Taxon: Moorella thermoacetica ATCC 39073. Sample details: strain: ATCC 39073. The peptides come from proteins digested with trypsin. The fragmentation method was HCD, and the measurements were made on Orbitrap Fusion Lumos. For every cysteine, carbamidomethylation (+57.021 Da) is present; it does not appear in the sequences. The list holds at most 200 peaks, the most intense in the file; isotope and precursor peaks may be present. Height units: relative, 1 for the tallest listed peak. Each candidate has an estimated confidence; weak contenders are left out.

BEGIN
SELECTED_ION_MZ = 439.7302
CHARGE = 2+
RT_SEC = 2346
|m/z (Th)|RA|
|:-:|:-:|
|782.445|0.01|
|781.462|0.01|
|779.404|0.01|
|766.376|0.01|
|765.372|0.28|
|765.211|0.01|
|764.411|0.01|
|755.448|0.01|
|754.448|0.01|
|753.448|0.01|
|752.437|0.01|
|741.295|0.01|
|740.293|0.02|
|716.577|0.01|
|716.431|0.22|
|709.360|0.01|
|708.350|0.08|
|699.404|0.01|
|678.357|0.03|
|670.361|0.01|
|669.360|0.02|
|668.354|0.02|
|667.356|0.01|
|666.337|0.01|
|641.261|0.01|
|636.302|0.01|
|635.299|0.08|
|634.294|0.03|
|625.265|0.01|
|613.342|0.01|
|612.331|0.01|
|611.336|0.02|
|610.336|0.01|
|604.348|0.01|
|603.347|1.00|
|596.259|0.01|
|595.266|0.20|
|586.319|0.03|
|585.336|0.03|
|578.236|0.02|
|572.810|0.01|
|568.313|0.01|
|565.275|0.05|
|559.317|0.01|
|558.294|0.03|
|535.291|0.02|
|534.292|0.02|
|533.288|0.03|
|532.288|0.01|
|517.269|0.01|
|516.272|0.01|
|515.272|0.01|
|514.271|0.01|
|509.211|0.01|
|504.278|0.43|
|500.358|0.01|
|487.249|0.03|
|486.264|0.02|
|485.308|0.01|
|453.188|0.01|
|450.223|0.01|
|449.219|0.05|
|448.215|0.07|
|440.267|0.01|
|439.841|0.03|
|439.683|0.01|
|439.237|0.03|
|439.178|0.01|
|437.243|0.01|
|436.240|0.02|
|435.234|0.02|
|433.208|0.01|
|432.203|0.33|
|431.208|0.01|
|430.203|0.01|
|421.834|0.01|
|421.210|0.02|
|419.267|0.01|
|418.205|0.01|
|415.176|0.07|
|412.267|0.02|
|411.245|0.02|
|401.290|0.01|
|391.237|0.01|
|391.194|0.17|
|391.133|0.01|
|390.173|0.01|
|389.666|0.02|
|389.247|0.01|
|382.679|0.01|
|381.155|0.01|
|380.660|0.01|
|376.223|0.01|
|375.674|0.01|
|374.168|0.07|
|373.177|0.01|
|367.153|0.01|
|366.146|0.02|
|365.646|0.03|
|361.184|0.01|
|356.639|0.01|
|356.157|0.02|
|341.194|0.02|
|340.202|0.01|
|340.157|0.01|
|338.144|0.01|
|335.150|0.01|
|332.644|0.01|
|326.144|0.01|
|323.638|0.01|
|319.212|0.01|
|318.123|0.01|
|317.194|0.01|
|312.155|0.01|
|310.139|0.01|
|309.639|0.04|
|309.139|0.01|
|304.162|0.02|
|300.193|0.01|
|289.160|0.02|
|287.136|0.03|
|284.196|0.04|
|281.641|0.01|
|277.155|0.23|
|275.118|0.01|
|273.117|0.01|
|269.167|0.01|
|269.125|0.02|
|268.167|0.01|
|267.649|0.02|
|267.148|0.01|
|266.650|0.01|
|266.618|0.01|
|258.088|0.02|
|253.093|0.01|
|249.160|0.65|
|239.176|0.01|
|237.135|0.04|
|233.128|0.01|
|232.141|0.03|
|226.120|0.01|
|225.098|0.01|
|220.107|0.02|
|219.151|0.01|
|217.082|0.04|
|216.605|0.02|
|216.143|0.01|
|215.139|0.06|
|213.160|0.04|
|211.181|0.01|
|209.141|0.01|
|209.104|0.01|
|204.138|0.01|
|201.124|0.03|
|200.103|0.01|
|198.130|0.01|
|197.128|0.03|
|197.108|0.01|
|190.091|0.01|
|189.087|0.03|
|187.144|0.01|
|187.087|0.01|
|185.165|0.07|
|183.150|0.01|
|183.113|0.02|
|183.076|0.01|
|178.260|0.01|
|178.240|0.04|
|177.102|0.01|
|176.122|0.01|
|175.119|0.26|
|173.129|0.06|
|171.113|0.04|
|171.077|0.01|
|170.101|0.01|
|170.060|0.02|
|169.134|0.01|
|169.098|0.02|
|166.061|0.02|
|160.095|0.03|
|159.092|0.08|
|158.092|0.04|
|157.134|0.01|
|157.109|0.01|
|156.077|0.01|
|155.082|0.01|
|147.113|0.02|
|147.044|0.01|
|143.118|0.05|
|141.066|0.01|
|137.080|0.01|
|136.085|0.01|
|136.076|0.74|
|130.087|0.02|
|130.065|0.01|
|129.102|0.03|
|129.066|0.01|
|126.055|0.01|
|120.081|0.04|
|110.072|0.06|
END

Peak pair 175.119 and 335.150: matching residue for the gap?
Taking the difference yields 160.031, in agreement with cysteine (C) with carbamidomethylation, residue mass 160.031.

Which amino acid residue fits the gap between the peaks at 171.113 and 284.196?
The two peaks differ by 113.083; this matches leucine or isoleucine (L/I), residue mass 113.084.

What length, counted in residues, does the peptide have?
A total of 7 residues.

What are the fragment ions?
136.076 -> imm(Y), 137.080 -> imm(Y)+i, 143.118 -> a2, 157.109 -> y1-18, 158.092 -> y1-17, 171.113 -> b2, 175.119 -> y1, 176.122 -> y1+i, 284.196 -> b3, 318.123 -> y2-17, 335.150 -> y2, 415.176 -> y3-17, 432.203 -> y3, 433.208 -> y3+i, 578.236 -> y4-17, 595.266 -> y4, 708.350 -> y5, 765.372 -> y6, 766.376 -> y6+i

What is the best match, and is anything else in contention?
LGLYPCR
Certainty: 99%
Not ruled out: nothing close
Probable second peptide in the scan: VTIFADGR (2+), giving 201.124 -> b2, 232.141 -> y2, 418.205 -> y4, 565.275 -> y5, 678.357 -> y6, 779.404 -> y7